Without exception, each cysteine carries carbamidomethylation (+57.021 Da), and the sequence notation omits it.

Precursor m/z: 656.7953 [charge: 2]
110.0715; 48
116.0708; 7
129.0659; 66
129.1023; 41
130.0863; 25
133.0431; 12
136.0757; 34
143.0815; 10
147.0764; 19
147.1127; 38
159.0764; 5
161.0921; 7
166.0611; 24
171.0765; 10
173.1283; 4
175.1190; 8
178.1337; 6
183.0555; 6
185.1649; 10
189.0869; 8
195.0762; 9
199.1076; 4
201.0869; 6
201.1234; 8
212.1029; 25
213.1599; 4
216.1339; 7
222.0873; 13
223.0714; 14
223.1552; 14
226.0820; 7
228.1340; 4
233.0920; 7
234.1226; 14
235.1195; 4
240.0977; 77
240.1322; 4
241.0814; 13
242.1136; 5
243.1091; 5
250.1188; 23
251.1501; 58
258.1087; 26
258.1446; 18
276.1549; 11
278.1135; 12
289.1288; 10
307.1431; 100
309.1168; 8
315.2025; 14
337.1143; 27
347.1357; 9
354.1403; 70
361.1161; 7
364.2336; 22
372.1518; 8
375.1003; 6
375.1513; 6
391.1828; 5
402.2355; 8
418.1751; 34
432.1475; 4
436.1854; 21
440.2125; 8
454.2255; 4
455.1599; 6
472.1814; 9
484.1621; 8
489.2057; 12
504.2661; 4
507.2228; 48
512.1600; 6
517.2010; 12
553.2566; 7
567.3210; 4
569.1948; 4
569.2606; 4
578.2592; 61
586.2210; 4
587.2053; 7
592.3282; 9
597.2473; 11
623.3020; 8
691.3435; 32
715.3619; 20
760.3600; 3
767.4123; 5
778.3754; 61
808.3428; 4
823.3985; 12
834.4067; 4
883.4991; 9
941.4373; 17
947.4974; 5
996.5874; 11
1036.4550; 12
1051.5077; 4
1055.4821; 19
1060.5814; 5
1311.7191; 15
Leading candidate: EQNYSLAAECK, probability 99%
PTMs: only the fixed ones; Elemental formula: C54H85N15O21S; Mass error: -0.4 ppm; From protein: Condensin complex subunit 3 isoform X1 (LOC118274883, A0A9R0DT66); Location: 517-527; Taxon: Spodoptera frugiperda; Observed mass: 1311.576 Da; Order not shown by the fragments: E1-Q2
Identified fragments: 129.1023 -> y1-H2O; 130.0863 -> y1-NH3; 133.0431 -> imm(C(cam)); 136.0757 -> imm(Y); 143.0815 -> AA internal; 147.1127 -> y1; 173.1283 -> SL-CO internal; 201.0869 -> AE internal; 201.1234 -> SL internal; 240.0977 -> b2-H2O; 241.0814 -> b2-NH3; 243.1091 -> QN internal; 250.1188 -> NY-CO internal; 258.1087 -> b2; 278.1135 -> NY internal; 307.1431 -> y2; 354.1403 -> b3-H2O; 361.1161 -> AEC internal; 372.1518 -> b3; 418.1751 -> y3-H2O; 436.1854 -> y3; 507.2228 -> y4; 517.2010 -> b4-H2O; 578.2592 -> y5; 691.3435 -> y6; 760.3600 -> y7-H2O; 778.3754 -> y7; 941.4373 -> y8; 1055.4821 -> y9

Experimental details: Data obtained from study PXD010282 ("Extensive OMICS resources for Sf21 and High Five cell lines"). Species in the dataset: Spodoptera frugiperda and Trichoplusia ni. Conditions of this sample: strain: Sf21; material: cells; extract: tryptic peptides, high pH reversed-phase prefractionated; method: MaxQuant Andromeda peak list, HCD FTMS. The protease here was trypsin. Peaks come from MaxQuant's processed lists, in which most multiply charged fragments are given as 1+.